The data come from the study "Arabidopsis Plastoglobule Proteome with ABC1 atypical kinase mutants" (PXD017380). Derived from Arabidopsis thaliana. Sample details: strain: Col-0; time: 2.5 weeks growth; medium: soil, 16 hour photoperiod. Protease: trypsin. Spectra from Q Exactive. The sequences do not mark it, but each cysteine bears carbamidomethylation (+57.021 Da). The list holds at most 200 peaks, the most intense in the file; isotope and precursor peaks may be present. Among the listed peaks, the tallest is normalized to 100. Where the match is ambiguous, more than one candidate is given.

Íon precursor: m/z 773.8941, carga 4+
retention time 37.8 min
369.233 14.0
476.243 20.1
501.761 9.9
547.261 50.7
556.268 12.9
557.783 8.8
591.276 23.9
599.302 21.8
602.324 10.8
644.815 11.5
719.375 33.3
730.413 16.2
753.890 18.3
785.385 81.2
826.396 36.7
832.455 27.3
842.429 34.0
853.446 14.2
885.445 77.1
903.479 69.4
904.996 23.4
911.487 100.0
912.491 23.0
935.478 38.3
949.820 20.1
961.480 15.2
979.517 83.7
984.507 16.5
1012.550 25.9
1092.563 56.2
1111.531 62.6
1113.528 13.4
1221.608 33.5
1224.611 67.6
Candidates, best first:
#1 VM[+15.9949]FERFPSTLVSLSNM[+15.9949]EIFIKDNNTK | 90%
Calculated mass: 3091.5358 Da | Intensity explained: 53% | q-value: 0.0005 | Measured neutral mass: 3091.547 Da
Peak annotations: y4 = 476.243, b9-H2O^2 = 547.261, b9^2 = 556.268, y5 = 591.276, y10-H2O^2 = 602.324, y6 = 719.375, b13-NH3^2 = 753.890, y13^2 = 785.385, b6 = 826.396, y7 = 832.455, y15-CH4SO^2 = 853.446, y15^2 = 885.445, y8 = 979.517, b9 = 1111.531, b10 = 1224.611